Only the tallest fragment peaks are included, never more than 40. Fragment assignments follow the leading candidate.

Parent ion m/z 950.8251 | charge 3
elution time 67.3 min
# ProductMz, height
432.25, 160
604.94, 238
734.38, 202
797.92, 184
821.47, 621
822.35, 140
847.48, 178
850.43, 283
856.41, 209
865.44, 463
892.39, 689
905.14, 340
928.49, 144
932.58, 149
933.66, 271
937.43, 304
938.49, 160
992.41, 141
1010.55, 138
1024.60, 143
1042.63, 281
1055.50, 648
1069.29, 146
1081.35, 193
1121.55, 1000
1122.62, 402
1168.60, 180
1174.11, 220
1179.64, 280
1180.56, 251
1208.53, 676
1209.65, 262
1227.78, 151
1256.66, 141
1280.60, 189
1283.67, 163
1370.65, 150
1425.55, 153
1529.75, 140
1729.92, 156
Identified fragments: 604.94 y12^2 | 797.92 y16^2 | 856.41 b9 | 865.44 b18^2 | 905.14 y18^2 | 937.43 y9 | 938.49 y9 M+1 | 1024.60 y10 | 1042.63 b11 | 1121.55 y11 | 1122.62 y11 M+1 | 1208.53 y12 | 1209.65 y12 M+1 | 1227.78 y25^2 | 1256.66 b13 | 1280.60 b26^2 | 1529.75 b16 | 1729.92 b18
Proposed peptide: LVALEDGGTSVTITGDISPSPSYVSLGSK
Certainty: 90%
Next best: none found
Modifications: none; Molecular formula: C124H204N30O46; Share of listed intensity explained: 50%; Observed mass: 2849.453 Da

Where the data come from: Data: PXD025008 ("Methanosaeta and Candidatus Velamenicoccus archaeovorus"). The sample: run type: fraction series; organism: Methanosaeta and Candidatus Velamenicoccus archaeovorus (enrichment culture); material: cells; medium: methanogenic medium with limonene as carbon source; extract: 10 000 S pellet (10kS cells); fraction: gel slice 01. Proteins were digested with trypsin. Fragment spectra were generated by CID and measured on LTQ Orbitrap Velos. Fragment tolerance: 0.5 m/z.